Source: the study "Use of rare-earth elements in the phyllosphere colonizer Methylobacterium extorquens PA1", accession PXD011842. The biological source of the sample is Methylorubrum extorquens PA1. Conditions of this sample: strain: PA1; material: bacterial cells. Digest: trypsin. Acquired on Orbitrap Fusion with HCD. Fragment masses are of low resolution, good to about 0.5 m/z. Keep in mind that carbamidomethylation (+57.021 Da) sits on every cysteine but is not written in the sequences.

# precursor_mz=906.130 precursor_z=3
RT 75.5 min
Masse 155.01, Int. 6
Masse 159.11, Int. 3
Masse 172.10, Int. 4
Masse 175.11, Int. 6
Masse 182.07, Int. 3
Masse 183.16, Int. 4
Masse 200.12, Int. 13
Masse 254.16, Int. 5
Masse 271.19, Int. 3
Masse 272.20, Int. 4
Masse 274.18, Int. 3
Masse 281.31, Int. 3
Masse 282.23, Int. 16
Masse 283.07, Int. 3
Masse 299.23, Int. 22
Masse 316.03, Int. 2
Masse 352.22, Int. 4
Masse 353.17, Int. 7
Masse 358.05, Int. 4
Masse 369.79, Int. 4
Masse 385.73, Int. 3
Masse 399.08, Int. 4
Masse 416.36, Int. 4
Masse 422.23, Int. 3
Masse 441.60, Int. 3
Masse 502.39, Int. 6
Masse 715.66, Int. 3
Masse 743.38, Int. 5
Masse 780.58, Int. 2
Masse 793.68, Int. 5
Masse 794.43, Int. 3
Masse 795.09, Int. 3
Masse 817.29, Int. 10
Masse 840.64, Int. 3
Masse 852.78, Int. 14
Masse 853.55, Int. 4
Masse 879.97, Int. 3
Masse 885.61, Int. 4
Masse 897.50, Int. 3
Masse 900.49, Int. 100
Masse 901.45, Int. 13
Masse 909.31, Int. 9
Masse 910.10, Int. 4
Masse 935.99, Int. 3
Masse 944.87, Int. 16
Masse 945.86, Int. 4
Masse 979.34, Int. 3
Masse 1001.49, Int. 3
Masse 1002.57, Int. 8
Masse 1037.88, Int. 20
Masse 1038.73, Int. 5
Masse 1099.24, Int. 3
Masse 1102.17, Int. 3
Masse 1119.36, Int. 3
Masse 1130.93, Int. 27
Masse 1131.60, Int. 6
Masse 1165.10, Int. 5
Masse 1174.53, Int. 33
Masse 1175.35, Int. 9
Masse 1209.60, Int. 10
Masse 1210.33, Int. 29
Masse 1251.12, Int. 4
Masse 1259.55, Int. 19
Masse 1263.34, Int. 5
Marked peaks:
* 175.11 = y(1)
* 502.39 = y(4)
* 743.38 = y(13)^2
* 817.29 = y(14)^2
* 1037.88 = y(19)^2
* 1102.17 = y(20)^2
* 1130.93 = y(21)^2
* 1174.53 = y(22)^2
* 1209.60 = y(23)^2
* 1259.55 = y(24)^2
* 200.12 = b(2)
* 299.23 = b(3)
* 272.20 = y(2)-H2O
* 183.16 = b(2)-NH3
* 282.23 = b(3)-NH3
* 352.22 = b(4)-H2O
* 353.17 = b(4)-NH3
* 172.10 = a(2)
* 271.19 = a(3)
* 852.78 = y(15)^2 or b(17)^2
* 909.31 = y(16)^2 or b(18)^2
* 944.87 = y(17)^2 or b(19)^2
Best match: QAVASGEADAIAFGRPYIANPDLVDR 99%
Formula: C119H186N34O39
Calculated mass: 2715.3616 Da
Matched intensity: 47%
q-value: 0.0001
Order taken from the database: Q1-A2, A8-A12, G14-D22, L23-D25